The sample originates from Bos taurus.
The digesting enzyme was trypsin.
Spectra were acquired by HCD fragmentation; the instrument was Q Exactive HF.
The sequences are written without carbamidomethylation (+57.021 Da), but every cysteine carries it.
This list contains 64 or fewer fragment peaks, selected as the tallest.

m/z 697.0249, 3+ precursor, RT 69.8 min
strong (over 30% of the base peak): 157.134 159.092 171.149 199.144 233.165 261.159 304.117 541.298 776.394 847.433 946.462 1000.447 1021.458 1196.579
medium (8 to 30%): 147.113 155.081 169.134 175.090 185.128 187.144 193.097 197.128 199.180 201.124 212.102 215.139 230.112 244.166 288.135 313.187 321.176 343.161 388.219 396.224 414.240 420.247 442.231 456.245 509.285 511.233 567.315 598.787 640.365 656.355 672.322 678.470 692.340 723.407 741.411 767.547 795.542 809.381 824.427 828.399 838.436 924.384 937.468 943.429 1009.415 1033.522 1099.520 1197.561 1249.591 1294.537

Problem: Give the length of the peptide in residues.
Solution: Peptide length = 20 residues.

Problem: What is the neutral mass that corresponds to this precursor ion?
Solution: Take the m/z, subtract 1.00728, multiply what remains by 3, and you get 2088.053 Da.

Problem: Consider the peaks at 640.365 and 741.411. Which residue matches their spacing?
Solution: Delta = 101.046; match: threonine (T) (residue mass 101.048).

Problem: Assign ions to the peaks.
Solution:
147.113 → y1 +K
388.219 → y4 +GPS
776.394 → y7 +PYQ
847.433 → y8 +A
1033.522 → y10 +SV
824.427 → y15++
343.161 → b4
442.231 → b5 +V
541.298 → b6 +V
640.365 → b7 +V
741.411 → b8 +T
313.187 → y3-H2O
723.407 → b8-H2O
159.092 → imm W

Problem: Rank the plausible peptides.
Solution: PSSAVVVTWESVAPYQGPSK
Assignment confidence: 99%

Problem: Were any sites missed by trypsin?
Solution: It has none.

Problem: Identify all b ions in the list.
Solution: b4, b5, b6, b7 and b8.

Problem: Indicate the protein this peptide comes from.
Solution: Nidogen-1 (NID1, A6QNS6), residues 149 to 168.

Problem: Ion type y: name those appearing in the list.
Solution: y1, y4, y7, y8, y10 and y15.